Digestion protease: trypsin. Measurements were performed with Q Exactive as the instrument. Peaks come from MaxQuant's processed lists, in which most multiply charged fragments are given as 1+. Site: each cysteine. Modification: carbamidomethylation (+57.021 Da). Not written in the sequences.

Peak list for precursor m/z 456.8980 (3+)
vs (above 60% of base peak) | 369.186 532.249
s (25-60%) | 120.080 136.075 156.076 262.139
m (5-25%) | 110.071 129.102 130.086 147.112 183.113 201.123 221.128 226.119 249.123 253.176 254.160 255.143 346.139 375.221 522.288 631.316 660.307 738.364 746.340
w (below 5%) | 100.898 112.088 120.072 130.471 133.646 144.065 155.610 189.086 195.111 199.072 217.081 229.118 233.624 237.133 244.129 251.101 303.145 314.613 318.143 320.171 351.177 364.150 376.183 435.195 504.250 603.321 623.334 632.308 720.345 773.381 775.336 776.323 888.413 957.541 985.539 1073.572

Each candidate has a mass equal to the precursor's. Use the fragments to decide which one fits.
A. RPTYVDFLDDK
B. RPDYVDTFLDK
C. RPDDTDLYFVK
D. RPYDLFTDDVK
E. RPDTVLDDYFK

Best fit: B
Matched b and y fragment ions: 4 for A, 11 for B, 3 for C, 3 for D and 3 for E.

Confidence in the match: very high
Fragment assignments: [(147.112, "y1 +K"), (262.139, "y2 +D"), (375.221, "y3 +L"), (522.288, "y4 +F"), (623.334, "y5 +T"), (738.364, "y6 +D"), (254.160, "b2 +RP"), (369.186, "b3 +D"), (532.249, "b4 +Y"), (631.316, "b5 +V"), (746.340, "b6 +D"), (129.102, "y1-H2O"), (130.086, "y1-NH3"), (244.129, "y2-H2O"), (237.133, "b2-NH3"), (351.177, "b3-H2O"), (603.321, "a5"), (189.086, "DT-CO internal"), (199.072, "DT-H2O internal"), (201.123, "LD-CO internal"), (217.081, "DT internal"), (221.128, "TF-CO internal"), (229.118, "LD internal"), (249.123, "TF internal"), (346.139, "DTF-H2O internal"), (364.150, "DTF internal"), (376.183, "FLD internal"), (112.088, "immonium R-NH3"), (120.080, "immonium F"), (136.075, "immonium Y")]